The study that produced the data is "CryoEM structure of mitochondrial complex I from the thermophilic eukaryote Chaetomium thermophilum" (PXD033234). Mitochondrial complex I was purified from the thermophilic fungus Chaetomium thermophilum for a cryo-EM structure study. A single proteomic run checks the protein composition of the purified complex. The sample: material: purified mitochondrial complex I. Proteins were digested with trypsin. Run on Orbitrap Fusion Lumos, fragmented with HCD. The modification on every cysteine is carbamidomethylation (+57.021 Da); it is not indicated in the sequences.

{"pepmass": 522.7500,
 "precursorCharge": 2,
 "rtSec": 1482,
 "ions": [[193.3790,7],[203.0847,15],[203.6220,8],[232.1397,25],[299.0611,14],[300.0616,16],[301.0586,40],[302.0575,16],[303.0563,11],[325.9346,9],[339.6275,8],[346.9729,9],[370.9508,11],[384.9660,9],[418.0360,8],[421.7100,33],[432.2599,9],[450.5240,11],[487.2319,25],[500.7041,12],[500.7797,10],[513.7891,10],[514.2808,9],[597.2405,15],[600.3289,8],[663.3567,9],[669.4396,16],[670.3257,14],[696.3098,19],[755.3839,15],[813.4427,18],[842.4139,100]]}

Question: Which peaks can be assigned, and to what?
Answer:
432.2599  y3 +WVK
755.3839  y6 +GEH
842.4139  y7 +S
421.7100  y7++
487.2319  y8++ +M
203.0847  b2 +AM

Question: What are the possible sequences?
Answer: AMSGEHWVK - almost certain, 99%

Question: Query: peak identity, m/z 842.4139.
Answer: m/z 842.4139, ion y7, the last 7 residues (SGEHWVK), charge 1+.

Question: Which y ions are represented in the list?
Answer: y3, y6, y7 and y8.

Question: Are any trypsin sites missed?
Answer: None present.